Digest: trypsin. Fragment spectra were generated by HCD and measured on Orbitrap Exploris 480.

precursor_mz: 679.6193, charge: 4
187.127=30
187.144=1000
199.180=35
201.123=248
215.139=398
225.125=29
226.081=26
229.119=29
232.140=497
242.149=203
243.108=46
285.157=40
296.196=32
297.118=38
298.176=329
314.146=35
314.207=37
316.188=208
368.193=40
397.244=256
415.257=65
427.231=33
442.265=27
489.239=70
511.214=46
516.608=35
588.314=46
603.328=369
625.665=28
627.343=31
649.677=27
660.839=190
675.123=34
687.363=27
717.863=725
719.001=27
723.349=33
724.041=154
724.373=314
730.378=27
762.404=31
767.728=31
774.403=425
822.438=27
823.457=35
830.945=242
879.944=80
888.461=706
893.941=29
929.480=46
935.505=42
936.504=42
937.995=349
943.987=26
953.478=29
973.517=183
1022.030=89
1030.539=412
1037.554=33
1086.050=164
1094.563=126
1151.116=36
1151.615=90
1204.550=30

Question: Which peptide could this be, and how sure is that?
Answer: TLTVIQNAVDLINDGGRPLHVAADGR - 99%

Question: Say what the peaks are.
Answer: 232.140 [y2]; 489.239 [y5]; 588.314 [y6]; 935.505 [y9]; 603.328 [y12^2]; 660.839 [y13^2]; 717.863 [y14^2]; 774.403 [y15^2]; 516.608 [y15^3]; 830.945 [y16^2]; 888.461 [y17^2]; 937.995 [y18^2]; 625.665 [y18^3]; 973.517 [y19^2]; 1030.539 [y20^2]; 687.363 [y20^3]; 1094.563 [y21^2]; 1151.116 [y22^2]; 767.728 [y22^3]; 215.139 [b2]; 316.188 [b3]; 415.257 [b4]; 822.438 [y16-NH3^2]; 879.944 [y17-NH3^2]; 929.480 [y18-NH3^2]; 1022.030 [y20-NH3^2]; 1086.050 [y21-NH3^2]; 298.176 [b3-H2O]; 397.244 [b4-H2O]; 823.457 [b8-H2O]; 1037.554 [b10-H2O]; 1151.615 [b11-NH3]; 187.144 [a2]; 675.123 [precursor-H2O^4]; 201.123 [int. TV]; 229.119 [int. DL]; 242.149 [int. IQ]; 243.108 [int. QN]; 285.157 [int. NAV]; 296.196 [int. LTV-H2O]; 314.146 [int. QNA]; 314.207 [int. LTV]; 427.231 [int. IQNA]; 442.265 [int. TVIQ]; 936.504 [y9 isotope]